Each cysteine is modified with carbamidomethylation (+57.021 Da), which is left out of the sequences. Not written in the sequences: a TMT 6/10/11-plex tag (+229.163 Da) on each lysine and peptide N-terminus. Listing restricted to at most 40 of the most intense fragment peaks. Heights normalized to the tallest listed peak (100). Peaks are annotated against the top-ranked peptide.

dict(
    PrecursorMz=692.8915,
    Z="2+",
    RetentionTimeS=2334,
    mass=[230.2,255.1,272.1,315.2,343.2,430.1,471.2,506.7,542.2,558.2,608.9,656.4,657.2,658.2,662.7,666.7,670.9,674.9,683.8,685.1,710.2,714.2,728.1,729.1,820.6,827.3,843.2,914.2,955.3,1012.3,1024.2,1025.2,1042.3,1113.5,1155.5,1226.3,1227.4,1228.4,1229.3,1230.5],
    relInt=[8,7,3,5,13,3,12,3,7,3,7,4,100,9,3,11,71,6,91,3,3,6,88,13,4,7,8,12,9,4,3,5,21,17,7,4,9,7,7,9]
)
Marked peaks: 272.1 [y2 +PR], 430.1 [y4 +GT], 558.2 [y5 +Q], 670.9 [y6 +L], 728.1 [y7 +G], 843.2 [y8 +D], 914.2 [y9 +A], 1042.3 [y10 +Q], 343.2 [b1 +L], 471.2 [b2 +Q], 542.2 [b3 +A], 657.2 [b4 +D], 714.2 [b5 +G], 827.3 [b6 +L], 955.3 [b7 +Q], 1012.3 [b8 +G], 1113.5 [b9 +T], 255.1 [y2-NH3], 710.2 [y7-H2O], 1024.2 [y10-H2O], 1025.2 [y10-NH3], 315.2 [a1], 683.8 [prec-H2O²⁺], 658.2 [b4 13C], 729.1 [y7 13C]
Peptide: LQADGLQGTPR
Confidence: confident, 99%
Modified residues: only the fixed ones
Molecular formula: C56[13C]4H102N17[15N]O19
Calculated monoisotopic mass: 1383.7673 Da
Mass error: +0.8 ppm
Explained intensity: 85%
Cleavages seen: 9 of 10
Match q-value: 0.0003
From protein: Mitochondrial basic amino acids transporter (Slc25a29, Q8BL03)
Organism: Mus musculus
Observed mass: 1383.768 Da

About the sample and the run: Species sampled: Mus musculus. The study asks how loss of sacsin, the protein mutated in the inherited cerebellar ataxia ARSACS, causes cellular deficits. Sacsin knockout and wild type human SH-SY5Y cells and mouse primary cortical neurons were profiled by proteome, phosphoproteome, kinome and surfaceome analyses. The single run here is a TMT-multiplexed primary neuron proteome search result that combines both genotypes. Peptides were generated by digestion with trypsin. Fragmentation was carried out by CID. Fragment tolerance: 0.5 m/z.